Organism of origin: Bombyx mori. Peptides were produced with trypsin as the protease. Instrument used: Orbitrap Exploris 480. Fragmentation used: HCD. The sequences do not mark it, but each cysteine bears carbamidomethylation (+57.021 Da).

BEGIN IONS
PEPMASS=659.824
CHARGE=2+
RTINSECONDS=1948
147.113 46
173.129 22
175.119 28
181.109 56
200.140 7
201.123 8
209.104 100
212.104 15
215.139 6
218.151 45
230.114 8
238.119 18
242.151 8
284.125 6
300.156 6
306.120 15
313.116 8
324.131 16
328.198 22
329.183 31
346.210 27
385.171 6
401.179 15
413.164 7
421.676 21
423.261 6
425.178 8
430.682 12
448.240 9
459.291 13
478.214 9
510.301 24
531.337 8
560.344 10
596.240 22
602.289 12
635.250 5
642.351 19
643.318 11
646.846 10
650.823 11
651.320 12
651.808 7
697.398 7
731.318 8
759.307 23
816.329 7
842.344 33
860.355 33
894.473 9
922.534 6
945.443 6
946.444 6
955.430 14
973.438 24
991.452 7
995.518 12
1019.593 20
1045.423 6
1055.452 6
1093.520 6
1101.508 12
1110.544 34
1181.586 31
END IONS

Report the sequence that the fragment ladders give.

Precursor record: m/z 659.824 | charge 2+ | neutral mass 1317.633 Da.

Start at 19.018 (water plus a proton) and follow the y series from the C-terminus:
y1 147.113: +128.095 = K
y2 218.151: +71.038 = A
y3 346.210: +128.059 = Q
y4 459.291: +113.081 = L/I
y5 560.344: +101.053 = T
y ion 894.473: +334.129 = a gap, left open
y ion 995.518: +101.045 = T
y ion 1110.544: +115.026 = D
y ion 1181.586: +71.042 = A
Last y -> MH+ (whole peptide): 137.05 = H

b ions: N-terminus first, starting mass one proton (1.007):
b2 209.104: +208.097 = a gap consistent with A + H
b3 324.131: +115.027 = D
b4 425.178: +101.047 = T
b6 596.240: +171.062 = a gap consistent with G + N
b7 759.307: +163.067 = Y
b8 860.355: +101.048 = T
b9 973.438: +113.083 = L/I
b10 1101.508: +128.070 = Q
Taking water and the last b ion from MH+ leaves 199.12 = a gap consistent with A + K

Together the steps give HADT(171.062 Da)YTLQAK, with each open stretch written as its mass. L = Leu or Ile.

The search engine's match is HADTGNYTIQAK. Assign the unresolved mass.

171.062 = GN (calculated 171.064)
The peptide's calculated mass is 1317.631 Da.

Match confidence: very high, 99%
Matched peaks: 147.113 y_1+ | 181.109 a_2+ | 200.140 y_2-H2O+ | 201.123 y_2-NH3+ | 209.104 b_2+ | 215.139 internal-TI | 218.151 y_2+ | 242.151 internal-IQ | 306.120 b_3-H2O+ | 324.131 b_3+ | 328.198 y_3-H2O+ | 329.183 y_3-NH3+ | 346.210 y_3+ | 421.676 b_8-H2O++ | 425.178 b_4+ | 430.682 b_8++ | 459.291 y_4+ | 478.214 b_9-H2O++ | 560.344 y_5+ | 596.240 b_6+ | 650.823 prec-H2O++ | 651.320 prec-H2O++ isotope | 731.318 a_7+ | 759.307 b_7+ | 842.344 b_8-H2O+ | 860.355 b_8+ | 894.473 y_8+ | 945.443 a_9+ | 946.444 a_9+ isotope | 955.430 b_9-H2O+ | 973.438 b_9+ | 995.518 y_9+ | 1093.520 y_10-NH3+ | 1101.508 b_10+ | 1110.544 y_10+ | 1181.586 y_11+